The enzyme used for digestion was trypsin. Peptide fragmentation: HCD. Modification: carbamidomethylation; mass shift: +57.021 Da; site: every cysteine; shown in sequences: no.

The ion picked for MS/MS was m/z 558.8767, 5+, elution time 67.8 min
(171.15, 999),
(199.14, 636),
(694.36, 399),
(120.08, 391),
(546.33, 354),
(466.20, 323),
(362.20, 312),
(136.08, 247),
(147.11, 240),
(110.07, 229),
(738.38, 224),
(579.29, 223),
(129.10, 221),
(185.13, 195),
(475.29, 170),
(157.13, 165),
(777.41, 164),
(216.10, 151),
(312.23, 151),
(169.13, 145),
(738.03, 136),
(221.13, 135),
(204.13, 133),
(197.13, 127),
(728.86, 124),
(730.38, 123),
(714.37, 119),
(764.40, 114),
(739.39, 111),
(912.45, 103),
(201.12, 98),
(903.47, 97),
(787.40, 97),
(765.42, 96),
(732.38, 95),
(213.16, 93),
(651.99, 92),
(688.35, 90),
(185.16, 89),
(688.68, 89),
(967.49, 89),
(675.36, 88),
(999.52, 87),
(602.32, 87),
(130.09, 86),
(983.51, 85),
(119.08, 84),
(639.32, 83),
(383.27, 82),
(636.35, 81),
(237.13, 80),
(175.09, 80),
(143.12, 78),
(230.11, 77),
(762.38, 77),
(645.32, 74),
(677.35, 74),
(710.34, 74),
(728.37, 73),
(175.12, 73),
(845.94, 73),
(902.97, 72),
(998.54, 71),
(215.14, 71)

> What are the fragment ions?
110.07,imm(H)
120.08,imm(F)
129.10,y1-H2O
130.09,y1-NH3
147.11,y1
237.13,b2
466.20,b4
579.29,b5
602.32,y14+++
636.35,y4
645.32,y15+++
677.35,y10++
694.36,y16+++
710.34,b6
738.03,y17+++
777.41,y12++
845.94,y13++
902.97,y14++
903.47,y14++ 13C
967.49,y15++

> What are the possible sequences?
HVDNIMFENHTVADRFLDFWRK (99%)

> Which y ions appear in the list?
y1, y4, y10, y12, y13, y14, y15, y16 and y17.

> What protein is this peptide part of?
Nuclear protein localization protein 4 homolog (NPLOC4, Q8TAT6, Homo sapiens), residues 222 to 243; number of other genes with the same peptide: 1.

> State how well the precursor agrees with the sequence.
Calculated m/z: 558.8772; error: -0.9 ppm.